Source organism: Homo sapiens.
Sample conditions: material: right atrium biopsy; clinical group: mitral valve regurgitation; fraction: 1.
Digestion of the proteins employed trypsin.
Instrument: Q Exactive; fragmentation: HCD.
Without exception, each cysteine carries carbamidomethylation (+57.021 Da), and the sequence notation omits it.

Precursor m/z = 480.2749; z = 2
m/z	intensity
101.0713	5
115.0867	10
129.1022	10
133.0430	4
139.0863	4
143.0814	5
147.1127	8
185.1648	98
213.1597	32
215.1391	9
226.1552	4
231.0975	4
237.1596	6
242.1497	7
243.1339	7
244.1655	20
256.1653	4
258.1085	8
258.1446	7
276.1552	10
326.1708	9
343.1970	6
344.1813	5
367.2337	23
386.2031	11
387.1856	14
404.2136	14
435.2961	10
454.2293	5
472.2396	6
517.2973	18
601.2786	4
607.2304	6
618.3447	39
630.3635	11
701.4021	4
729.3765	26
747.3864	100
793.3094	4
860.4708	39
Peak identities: y1 = 147.1127, y2 = 276.1552, y3 = 404.2136, y4 = 517.2973, y5 = 618.3447, y6 = 747.3864, y7 = 860.4708, b2 = 213.1597, y1-H2O = 129.1022, y2-H2O = 258.1446, y3-H2O = 386.2031, y3-NH3 = 387.1856, y6-H2O = 729.3765, a2 = 185.1648, TL internal = 215.1391, ET internal = 231.0975, LQ internal = 242.1497, LE internal = 243.1339, QE internal = 258.1085, LET-H2O internal = 326.1708, TLQ internal = 343.1970, LET internal = 344.1813, ETLQ internal = 472.2396, imm. Q = 101.0713
Matches:
1. VLETLQEK, firm, 99%
PTMs: none
Chemical formula: C42H74N10O15
Error: +1.8 ppm
Residues whose order the peaks leave open: none